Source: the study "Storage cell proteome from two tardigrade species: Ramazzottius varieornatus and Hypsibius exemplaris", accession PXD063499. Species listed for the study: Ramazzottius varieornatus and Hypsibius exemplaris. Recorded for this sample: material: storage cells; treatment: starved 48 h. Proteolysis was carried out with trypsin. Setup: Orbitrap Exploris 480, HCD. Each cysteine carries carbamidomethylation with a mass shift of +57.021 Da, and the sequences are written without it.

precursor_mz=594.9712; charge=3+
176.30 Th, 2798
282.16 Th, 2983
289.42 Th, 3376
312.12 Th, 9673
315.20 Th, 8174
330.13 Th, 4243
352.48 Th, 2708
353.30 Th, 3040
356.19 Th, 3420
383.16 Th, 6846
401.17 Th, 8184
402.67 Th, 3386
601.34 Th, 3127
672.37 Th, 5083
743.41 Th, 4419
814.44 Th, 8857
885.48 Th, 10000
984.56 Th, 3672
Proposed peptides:
1) [Acetyl]-ADTAAAAGQVAAAANATPAK (prob. 90%)
Modified residues: acetylation on the N-terminus
Chemical formula: C74H123N23O28
Calculated monoisotopic mass: 1781.8908 Da
Precursor mass error: +0.5 ppm
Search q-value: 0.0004
Protein match: Histone (BV898_09539, A0A1W0WME9)
Residues whose order the peaks leave open: A1-T3, A5-Q9, N15-T17, P18-K20
Annotated peaks:
m/z 315.20: y3+
m/z 601.34: y6+
m/z 672.37: y7+
m/z 743.41: y8+
m/z 814.44: y9+
m/z 885.48: y10+
m/z 984.56: y11+
m/z 330.13: b3+
m/z 401.17: b4+
m/z 312.12: b3-H2O+
m/z 383.16: b4-H2O+
m/z 356.19: AGQV internal